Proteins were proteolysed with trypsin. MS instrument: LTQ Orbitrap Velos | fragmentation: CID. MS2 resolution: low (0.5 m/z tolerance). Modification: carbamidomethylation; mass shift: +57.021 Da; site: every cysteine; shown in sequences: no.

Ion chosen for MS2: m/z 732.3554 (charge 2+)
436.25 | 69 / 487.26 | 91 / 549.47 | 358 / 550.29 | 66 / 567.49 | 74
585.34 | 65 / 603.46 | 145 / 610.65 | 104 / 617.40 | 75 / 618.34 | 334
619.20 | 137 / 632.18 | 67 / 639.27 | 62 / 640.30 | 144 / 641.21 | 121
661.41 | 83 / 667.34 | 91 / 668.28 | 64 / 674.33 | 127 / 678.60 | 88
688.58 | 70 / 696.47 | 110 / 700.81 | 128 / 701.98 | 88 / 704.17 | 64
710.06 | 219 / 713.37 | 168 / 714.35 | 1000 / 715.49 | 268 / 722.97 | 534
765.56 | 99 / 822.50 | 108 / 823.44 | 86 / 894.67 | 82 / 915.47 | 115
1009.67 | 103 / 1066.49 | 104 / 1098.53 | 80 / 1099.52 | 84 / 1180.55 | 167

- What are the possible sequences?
  LAVNGDESEPGTFK (99%)

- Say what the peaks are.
  y5+ (549.47); y6+ (678.60); y7+ (765.56); y8+ (894.67); y9+ (1009.67); y10+ (1066.49); y11+ (1180.55); b9+ (915.47); y6-NH3+ (661.41); prec-H2O++ (722.97); y5+ iso1 (550.29)

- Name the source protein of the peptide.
  NADH-quinone oxidoreductase subunit F (MXAN_1085, Q1DDC8), residues 83 to 96.

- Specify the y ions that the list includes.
  y5, y6, y7, y8, y9, y10 and y11.